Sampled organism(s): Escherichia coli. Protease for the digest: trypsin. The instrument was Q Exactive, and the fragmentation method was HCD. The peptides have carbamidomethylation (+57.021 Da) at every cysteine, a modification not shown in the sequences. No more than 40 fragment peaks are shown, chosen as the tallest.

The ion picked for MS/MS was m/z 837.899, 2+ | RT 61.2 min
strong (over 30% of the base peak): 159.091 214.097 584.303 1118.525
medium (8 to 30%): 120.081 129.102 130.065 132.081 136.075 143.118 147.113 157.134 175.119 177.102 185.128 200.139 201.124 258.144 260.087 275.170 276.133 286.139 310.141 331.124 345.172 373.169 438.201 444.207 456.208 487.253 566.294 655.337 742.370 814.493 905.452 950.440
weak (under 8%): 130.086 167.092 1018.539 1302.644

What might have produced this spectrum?
WWGEFQVSAPPDQK 99%

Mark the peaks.
147.113 y1, 275.170 y2, 487.253 y4, 584.303 y5, 655.337 y6, 742.370 y7, 1302.644 y12, 373.169 b2, 129.102 y1-18, 130.086 y1-17, 258.144 y2-17, 566.294 y5-18, 345.172 a2, 276.133 int FQ, 310.141 int PPD, 438.201 int PPDQ, 120.081 imm F, 159.091 imm W

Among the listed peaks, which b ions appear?
b2.